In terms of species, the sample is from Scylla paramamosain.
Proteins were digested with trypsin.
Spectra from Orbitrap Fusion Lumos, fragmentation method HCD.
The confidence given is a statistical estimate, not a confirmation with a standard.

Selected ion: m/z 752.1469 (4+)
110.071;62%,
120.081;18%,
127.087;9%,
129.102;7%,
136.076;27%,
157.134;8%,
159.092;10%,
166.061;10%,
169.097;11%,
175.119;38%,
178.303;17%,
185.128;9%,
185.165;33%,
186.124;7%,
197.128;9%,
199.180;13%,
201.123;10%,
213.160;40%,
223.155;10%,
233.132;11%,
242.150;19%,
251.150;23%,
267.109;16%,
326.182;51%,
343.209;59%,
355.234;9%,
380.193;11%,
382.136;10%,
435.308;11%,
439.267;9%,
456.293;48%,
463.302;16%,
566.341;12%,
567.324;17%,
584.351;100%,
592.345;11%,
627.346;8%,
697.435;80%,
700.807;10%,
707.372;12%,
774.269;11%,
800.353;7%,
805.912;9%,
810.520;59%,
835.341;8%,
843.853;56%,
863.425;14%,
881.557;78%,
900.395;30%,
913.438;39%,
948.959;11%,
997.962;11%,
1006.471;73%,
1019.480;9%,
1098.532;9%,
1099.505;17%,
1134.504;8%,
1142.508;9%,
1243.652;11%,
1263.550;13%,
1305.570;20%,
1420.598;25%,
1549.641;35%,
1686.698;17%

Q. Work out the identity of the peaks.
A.
175.119 y1 +R
343.209 y3 +PA
456.293 y4 +L
584.351 y5 +Q
697.435 y6 +I
810.520 y7 +L
881.557 y8 +A
213.160 b2 +VI
463.302 b4 +IH
592.345 b5 +E
707.372 b6 +D
1099.505 b9 +YND
805.912 b13++
863.425 b14++ +D
948.959 b16++ +GN
1006.471 b17++ +D
1098.532 b19++ +IA
326.182 y3-NH3
439.267 y4-NH3
567.324 y5-NH3
997.962 b17-NH3++
185.165 a2
435.308 a4
157.134 internal IA-CO
169.097 internal PA
185.128 internal IA
223.155 internal IH-CO
242.150 internal IQ
251.150 internal IH
267.109 internal HE
355.234 internal LIQ
380.193 internal IHE
382.136 internal HED
110.071 imm(H)
136.076 imm(Y)

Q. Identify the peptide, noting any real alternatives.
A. VIIHEDYNDLRIEDGNDIALIQLPAR [near certain]